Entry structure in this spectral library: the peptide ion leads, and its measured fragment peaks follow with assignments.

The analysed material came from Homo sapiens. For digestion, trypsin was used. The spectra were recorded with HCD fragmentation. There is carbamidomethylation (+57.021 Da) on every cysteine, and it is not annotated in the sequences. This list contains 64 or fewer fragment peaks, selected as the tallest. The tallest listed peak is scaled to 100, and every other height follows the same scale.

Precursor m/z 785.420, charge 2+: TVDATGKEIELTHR
(101.07 15) / (102.06 6) "Imm-E" / (110.07 32) "Imm-H" / (112.09 6) "Imm-R-17" / (115.09 6) / (120.08 5)
(127.09 6) / (129.10 100) / (130.09 7) / (136.08 30) / (143.08 5) / (147.11 6)
(158.09 13) "y1-17" / (159.08 11) "internal-TG" / (171.08 15) / (173.13 87) "a2" / (175.12 70) "y1" / (186.12 15) "internal-GK"
(187.07 15) "internal-DA" / (201.12 33) "b2" / (212.10 5) / (218.06 6) / (226.12 10) / (226.15 13)
(240.13 5) / (241.08 5) / (242.11 7) / (316.15 40) "b3" / (353.14 5) / (381.12 5)
(394.70 13) / (395.20 16) / (413.22 14) "y3" / (452.22 13) / (509.73 6) / (526.31 28) "y4"
(592.32 7) "y10^2" / (603.09 6) / (627.84 5) "y11^2" / (655.35 34) "y5" / (658.30 5) / (659.48 7)
(659.58 6) / (676.84 6) "y12-17^2" / (679.75 11) / (685.35 13) "y12^2" / (685.87 6) / (688.49 5)
(708.38 29) / (752.82 27) / (753.31 21) / (768.44 44) "y6" / (795.43 7) / (879.47 10) "y7-18"
(897.48 56) "y7" / (904.49 7) / (1005.54 7) / (1025.57 16) "y8" / (1057.51 5) / (1076.57 5)
(1082.59 45) "y9" / (1183.64 27) "y10" / (1258.63 13) "b12" / (1369.69 18) "y12"
Conf.: 90%

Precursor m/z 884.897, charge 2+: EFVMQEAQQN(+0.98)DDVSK
(112.83 3) / (120.08 6) "Imm-F" / (129.10 6) "y1-18" / (147.11 7) "y1" / (147.38 4) / (155.12 4)
(169.13 7) / (176.98 5) / (190.93 4) / (201.92 5) / (203.12 8) / (213.09 6)
(216.10 10) / (231.11 25) / (234.15 42) "y2" / (248.15 5) / (249.12 68) "a2" / (258.11 7) "internal-QE"
(259.11 11) "b2-18" / (260.11 27) "internal-MQ" / (262.15 6) / (277.12 100) "b2" / (289.17 6) / (290.77 5)
(294.95 31) / (329.15 8) "internal-QEA" / (329.19 8) / (330.18 9) / (333.21 8) "y3" / (358.18 57) "b3-18"
(372.89 6) / (374.24 5) / (376.19 69) "b3" / (376.79 5) / (389.15 11) "internal-MQE" / (411.86 6)
(416.91 6) / (448.24 10) "y4" / (457.21 8) / (563.27 35) "y5" / (602.00 6) / (678.30 65) "y6"
(789.33 38) "y7-17" / (806.35 12) "y7" / (867.46 26) / (917.39 34) "y8-17" / (934.43 12) / (1005.45 66) "y9"
(1044.35 9) / (1116.48 10) "y10-18" / (1134.49 54) "y10" / (1245.52 33) "y11-17" / (1251.50 9) / (1262.55 30) "y11"
(1393.60 38) "y12" / (1394.58 11)
Conf.: 90%

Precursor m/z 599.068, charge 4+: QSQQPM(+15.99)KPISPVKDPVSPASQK
(129.07 7) / (129.10 100) "y1-18" / (130.09 6) "y1-17" / (147.11 9) "y1" / (169.13 15) "internal-PV-28" / (171.08 7)
(181.06 9) / (181.10 6) / (183.15 14) / (185.09 7) "internal-SP" / (197.13 8) "internal-PV" / (198.09 10) "b2-18"
(199.07 8) "b2-17" / (216.10 8) "b2" / (226.12 8) "internal-QP" / (226.16 7) "internal-KP" / (228.17 10) "internal-VK" / (240.10 10)
(240.13 8) / (244.17 13) / (245.10 14) "internal-PM(+15.99)" / (265.65 10) "y5^2" / (275.17 6) "y2" / (284.16 10) "internal-SPV"
(298.18 8) "internal-PIS" / (309.12 25) / (325.22 6) "internal-PVK" / (326.15 9) "b3-18" / (327.13 23) "b3-17" / (339.20 9)
(344.16 24) "b3" / (362.20 11) "y3" / (373.19 26) "internal-PM(+15.99)K" / (381.70 6) / (407.23 10) "y8^2" / (424.29 8)
(433.24 6) "y4" / (439.76 7) / (440.25 11) "internal-PVKD" / (452.29 7) / (454.20 17) "b4-18" / (455.19 6) "b4-17"
(456.21 9) / (499.25 10) / (527.28 9) / (528.79 7) "y10^2" / (530.29 39) "y5" / (551.29 7)
(580.31 10) / (607.83 8) / (617.32 49) "y6" / (641.69 9) / (668.34 7) / (670.36 12) "y13^2"
(716.39 11) "y7" / (741.40 7) / (759.44 7) / (775.43 11) "y15^2" / (784.41 7) / (813.45 54) "y8"
(878.50 8) / (917.47 7) / (928.48 17) "y9" / (1056.56 9) "y10"
Conf.: 99%